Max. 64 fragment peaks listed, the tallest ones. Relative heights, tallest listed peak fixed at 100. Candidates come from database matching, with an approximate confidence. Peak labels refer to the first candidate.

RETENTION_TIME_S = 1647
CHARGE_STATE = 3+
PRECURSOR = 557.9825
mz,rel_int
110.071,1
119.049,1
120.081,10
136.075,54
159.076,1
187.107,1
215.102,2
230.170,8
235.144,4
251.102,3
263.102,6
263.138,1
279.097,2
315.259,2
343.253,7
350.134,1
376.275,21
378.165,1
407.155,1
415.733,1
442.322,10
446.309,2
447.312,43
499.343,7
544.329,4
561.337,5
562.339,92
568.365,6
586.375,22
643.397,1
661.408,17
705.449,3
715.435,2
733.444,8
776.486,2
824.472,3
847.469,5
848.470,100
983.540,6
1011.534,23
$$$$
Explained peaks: y1+ +K[TMT6plex] at 376.275, y2+ +A at 447.312, y3+ +D at 562.339, y4+ +V at 661.408, y5+ +Y at 824.472, b1+ +[TMT6plex]-L at 343.253, b2+ +V at 442.322, b3+ +G at 499.343, b4+ +S at 586.375, b5+ +F at 733.444, b6+ +D at 848.470, b7+ +Y at 1011.534, y3-H2O+ at 544.329, y4-H2O+ at 643.397, b4-H2O+ at 568.365, b5-H2O+ at 715.435, a1+ at 315.259, a5+ at 705.449, a7+ at 983.540, int VD-CO at 187.107, int VD at 215.102, int YV-CO at 235.144, int DY-CO at 251.102, int FD at 263.102, int YV at 263.138, int DY at 279.097, int SFD at 350.134, int DYV at 378.165, int GSFD at 407.155, F immonium at 120.081, Y immonium at 136.075, cleaved tag at 230.170
Top candidate: [TMT6plex]-LVGSFDYVDAK[TMT6plex] - confident
Molecular formula: C72[13C]8H124N14[15N]2O22 | Explained intensity: 96% | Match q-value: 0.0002 | Order not fixed by the main ion series: none

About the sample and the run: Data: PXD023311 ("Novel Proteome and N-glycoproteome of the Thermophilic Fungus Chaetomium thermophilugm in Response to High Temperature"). Source organism: Thermochaetoides thermophila. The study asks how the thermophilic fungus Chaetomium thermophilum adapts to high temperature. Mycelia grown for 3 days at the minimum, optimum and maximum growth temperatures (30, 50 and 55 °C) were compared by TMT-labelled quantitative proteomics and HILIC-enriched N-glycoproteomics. Recorded for this sample: strain: CGMCC 3.17990; material: mycelium; medium: CCM medium; time: 3 days growth; temperature: 30, 50 and 55 °C mixed in one TMT set; fraction: 3. Proteins were digested with trypsin. MS instrument: Q Exactive Plus | fragmentation: HCD.